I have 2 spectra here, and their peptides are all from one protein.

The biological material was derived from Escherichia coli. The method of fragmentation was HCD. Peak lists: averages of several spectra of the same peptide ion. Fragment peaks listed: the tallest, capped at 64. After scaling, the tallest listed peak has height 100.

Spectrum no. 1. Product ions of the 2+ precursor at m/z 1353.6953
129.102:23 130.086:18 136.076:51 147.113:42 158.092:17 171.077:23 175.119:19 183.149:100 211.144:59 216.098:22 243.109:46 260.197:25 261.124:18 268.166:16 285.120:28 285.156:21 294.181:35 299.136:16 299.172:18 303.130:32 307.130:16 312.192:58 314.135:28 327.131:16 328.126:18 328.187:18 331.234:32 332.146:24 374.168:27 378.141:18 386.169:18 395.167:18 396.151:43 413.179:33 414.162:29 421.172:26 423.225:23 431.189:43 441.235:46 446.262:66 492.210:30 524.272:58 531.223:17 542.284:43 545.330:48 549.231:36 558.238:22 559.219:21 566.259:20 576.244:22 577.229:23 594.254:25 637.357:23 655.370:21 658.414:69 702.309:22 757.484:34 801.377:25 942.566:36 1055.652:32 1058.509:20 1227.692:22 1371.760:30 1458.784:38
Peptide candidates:
#1 STNAGYPITETLSGSGDLGQVLVDAIK: confident
Annotation: 183.149 -> int PI-28 | 658.414 -> y6 | 446.262 -> y4 | 211.144 -> int PI | 312.192 -> int PIT | 136.076 -> imm Y | 545.330 -> y5 | 243.109 -> int NAG | 441.235 -> int PITE | 542.284 -> int PITET | 431.189 -> b5 | 147.113 -> y1 | 1458.784 -> y15 | 942.566 -> y9 | 294.181 -> int PIT-18 | 757.484 -> y7 | 413.179 -> b5-18 | 331.234 -> y3 | 303.130 -> b3 | 1055.652 -> y10 | 1371.760 -> y14 | 414.162 -> b5-17 | 285.120 -> b3-18 | 314.135 -> int TET-18 | 374.168 -> b4 | 260.197 -> y2 | 594.254 -> b6 | 332.146 -> int TET | 129.102 -> y1-18 | 171.077 -> b2-18 | 577.229 -> b6-17 | 216.098 -> int TN | 1227.692 -> y12 | 576.244 -> b6-18 | 655.370 -> int PITETL | 285.156 -> int GQV | 566.259 -> a6 | 328.187 -> int LVD | 299.172 -> int LGQ | 261.124 -> int YP | 130.086 -> y1-17

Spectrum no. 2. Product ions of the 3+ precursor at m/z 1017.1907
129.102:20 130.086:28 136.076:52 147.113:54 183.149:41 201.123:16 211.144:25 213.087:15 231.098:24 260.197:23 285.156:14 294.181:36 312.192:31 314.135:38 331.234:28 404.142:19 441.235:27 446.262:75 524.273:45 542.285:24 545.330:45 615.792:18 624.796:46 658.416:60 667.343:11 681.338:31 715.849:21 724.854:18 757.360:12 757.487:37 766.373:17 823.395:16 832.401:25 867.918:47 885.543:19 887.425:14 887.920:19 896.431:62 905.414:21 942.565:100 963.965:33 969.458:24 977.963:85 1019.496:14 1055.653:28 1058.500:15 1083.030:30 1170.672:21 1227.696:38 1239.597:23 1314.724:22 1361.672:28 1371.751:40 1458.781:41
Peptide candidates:
#1 TELSTNAGYPITETLSGSGDLGQVLVDAIK: confident
Annotation: 942.565 -> y9 | 446.262 -> y4 | 658.416 -> y6 | 147.113 -> y1 | 136.076 -> imm Y | 545.330 -> y5 | 183.149 -> int PI-28 | 1458.781 -> y15 | 1371.751 -> y14 | 1227.696 -> y12 | 757.487 -> y7 | 294.181 -> int PIT-18 | 312.192 -> int PIT | 331.234 -> y3 | 1055.653 -> y10 | 130.086 -> y1-17 | 441.235 -> int PITE | 211.144 -> int PI | 231.098 -> b2 | 542.285 -> int PITET | 260.197 -> y2 | 1314.724 -> y13 | 1170.672 -> y11 | 129.102 -> y1-18 | 885.543 -> y8 | 201.123 -> int LS | 213.087 -> b2-18 | 285.156 -> int GQV

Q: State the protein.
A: Universal stress protein A (uspA, P0AED0).

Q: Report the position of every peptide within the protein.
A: TELSTNAGYPITETLSGSGDLGQVLVDAIK (71-100), STNAGYPITETLSGSGDLGQVLVDAIK (74-100).

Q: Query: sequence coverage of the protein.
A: They account for 30 of the protein's 144 residues (21%).